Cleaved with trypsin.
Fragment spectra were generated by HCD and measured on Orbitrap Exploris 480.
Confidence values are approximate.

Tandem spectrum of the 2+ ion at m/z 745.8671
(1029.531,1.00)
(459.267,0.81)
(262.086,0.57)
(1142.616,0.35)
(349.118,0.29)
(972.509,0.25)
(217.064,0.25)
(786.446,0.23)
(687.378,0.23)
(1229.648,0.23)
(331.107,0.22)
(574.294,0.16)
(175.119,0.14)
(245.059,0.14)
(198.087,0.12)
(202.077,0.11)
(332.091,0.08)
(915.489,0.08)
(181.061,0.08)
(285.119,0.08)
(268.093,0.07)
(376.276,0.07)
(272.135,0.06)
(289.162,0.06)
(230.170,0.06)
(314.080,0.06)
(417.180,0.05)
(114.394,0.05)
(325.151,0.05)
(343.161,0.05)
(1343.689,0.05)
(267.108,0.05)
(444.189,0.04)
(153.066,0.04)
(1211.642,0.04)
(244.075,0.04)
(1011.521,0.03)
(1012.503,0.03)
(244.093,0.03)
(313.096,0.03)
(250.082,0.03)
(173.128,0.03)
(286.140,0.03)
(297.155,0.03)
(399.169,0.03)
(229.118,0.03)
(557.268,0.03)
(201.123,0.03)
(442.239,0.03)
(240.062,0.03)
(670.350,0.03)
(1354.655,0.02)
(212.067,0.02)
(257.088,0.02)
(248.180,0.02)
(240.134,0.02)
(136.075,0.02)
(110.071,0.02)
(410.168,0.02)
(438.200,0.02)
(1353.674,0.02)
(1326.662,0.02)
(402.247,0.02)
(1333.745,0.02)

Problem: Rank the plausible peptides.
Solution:
#1 M[Oxidation]NSLGGEVLDGLNR - very strong, 99%

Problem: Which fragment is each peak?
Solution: {"173.128": "SL-CO internal", "175.119": "y1", "198.087": "b2-CH4SO", "201.123": "SL internal", "229.118": "EV internal", "244.075": "b2-H2O", "244.093": "GGE internal", "245.059": "b2-NH3", "262.086": "b2", "272.135": "y2-NH3", "285.119": "b3-CH4SO", "286.140": "GEV internal", "289.162": "y2", "331.107": "b3-H2O", "332.091": "b3-NH3", "343.161": "GGEV internal", "349.118": "b3", "402.247": "y3", "442.239": "y4-NH3", "444.189": "b4-H2O", "459.267": "y4", "557.268": "y5-NH3", "574.294": "y5", "670.350": "y6-NH3", "687.378": "y6", "786.446": "y7", "915.489": "y8", "972.509": "y9", "1011.521": "y10-H2O", "1012.503": "y10-NH3", "1029.531": "y10", "1142.616": "y11", "1211.642": "y12-H2O", "1229.648": "y12", "1326.662": "y13-NH3", "1343.689": "y13"}

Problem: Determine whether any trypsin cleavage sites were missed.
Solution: It has none.

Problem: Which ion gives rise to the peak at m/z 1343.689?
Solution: Assignment for m/z 1343.689: y13, i.e. the last 13 residues (NSLGGEVLDGLNR), charge 1+.

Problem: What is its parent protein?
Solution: 3-hydroxyacyl-CoA dehydrogenase (AOB46_11055, A0A0N0ZUM3, Chryseobacterium indologenes), residues 503 to 516 (not unique: other genes encoding it, 5).